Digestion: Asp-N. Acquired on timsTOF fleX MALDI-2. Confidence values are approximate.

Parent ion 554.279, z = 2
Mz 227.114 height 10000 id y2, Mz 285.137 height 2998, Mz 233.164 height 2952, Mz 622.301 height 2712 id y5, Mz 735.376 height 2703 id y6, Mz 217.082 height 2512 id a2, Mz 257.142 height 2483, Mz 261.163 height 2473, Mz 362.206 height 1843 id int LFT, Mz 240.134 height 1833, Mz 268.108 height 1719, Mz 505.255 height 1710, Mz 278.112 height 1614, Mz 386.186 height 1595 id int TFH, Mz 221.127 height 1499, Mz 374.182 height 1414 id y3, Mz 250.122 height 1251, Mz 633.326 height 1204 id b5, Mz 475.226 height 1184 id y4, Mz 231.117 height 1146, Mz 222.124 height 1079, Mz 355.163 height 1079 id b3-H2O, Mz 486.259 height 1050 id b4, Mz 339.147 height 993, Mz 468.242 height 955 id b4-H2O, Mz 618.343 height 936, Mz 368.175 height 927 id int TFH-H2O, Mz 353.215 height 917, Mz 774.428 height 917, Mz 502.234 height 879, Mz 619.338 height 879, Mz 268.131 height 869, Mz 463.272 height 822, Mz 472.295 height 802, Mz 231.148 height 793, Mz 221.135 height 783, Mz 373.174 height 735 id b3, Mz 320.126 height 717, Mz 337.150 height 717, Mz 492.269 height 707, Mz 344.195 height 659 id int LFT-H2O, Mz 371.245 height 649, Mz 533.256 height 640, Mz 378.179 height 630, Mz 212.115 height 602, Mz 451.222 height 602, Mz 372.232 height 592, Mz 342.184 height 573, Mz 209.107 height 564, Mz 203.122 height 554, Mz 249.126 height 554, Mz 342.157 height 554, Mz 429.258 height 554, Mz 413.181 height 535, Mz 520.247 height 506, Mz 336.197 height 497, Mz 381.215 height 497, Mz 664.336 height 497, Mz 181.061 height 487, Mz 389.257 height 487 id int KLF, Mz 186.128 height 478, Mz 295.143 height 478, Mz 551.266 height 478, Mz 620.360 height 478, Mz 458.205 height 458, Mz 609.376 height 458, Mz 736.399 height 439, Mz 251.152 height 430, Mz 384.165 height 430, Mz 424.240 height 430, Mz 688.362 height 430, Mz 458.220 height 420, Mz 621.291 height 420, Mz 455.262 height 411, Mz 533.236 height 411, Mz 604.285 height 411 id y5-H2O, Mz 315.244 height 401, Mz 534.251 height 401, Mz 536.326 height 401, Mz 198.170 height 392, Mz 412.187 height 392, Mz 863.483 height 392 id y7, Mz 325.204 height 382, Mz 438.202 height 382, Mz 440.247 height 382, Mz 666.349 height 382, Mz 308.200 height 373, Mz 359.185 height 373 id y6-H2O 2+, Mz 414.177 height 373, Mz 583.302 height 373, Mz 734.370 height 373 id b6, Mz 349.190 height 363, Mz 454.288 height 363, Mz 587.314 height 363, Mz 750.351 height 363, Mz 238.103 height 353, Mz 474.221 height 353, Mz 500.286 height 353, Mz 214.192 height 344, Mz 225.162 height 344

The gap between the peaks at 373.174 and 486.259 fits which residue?
The match is leucine or isoleucine (L/I): gap 113.085, residue mass 113.084.

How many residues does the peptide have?
Residues: 9.

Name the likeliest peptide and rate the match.
DEKLFTFHA
How sure: 0.99

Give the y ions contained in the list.
y2, y3, y4, y5, y6 and y7.

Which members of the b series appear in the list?
b3, b4, b5 and b6.

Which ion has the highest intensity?
Peak at m/z 227.114, assigned y2: the last 2 residues (HA), charge 1+.

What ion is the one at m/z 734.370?
The identity of the m/z 734.370 peak is b6: the first 6 residues (DEKLFT), charge 1+.